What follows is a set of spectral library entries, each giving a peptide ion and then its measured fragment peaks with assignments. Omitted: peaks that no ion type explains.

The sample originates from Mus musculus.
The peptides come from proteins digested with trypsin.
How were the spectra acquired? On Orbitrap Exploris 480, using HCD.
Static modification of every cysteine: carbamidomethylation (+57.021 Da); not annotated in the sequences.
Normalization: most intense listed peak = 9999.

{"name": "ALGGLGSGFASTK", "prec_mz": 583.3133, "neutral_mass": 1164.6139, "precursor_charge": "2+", "m_z": [120.081, 129.102, 130.086, 147.112, 157.133, 185.128, 228.134, 230.148, 248.161, 299.172, 335.193, 406.232, 610.319, 697.351, 754.372, 867.459, 924.477, 981.499], "intensity": [3933, 8100, 2702, 4165, 9999, 3029, 1753, 1127, 1102, 1749, 1783, 1357, 1697, 1783, 7621, 1208, 1522, 6630], "ion": ["imm(F)", "y(1)-H2O", "y(1)-NH3", "y(1)", "a(2)", "b(2)", "internal-LGG", "y(2)-H2O", "y(2)", "b(4)", "y(3)", "y(4)", "y(6)", "y(7)", "y(8)", "y(9)", "y(10)", "y(11)"]}
Confidence: near certain, 99%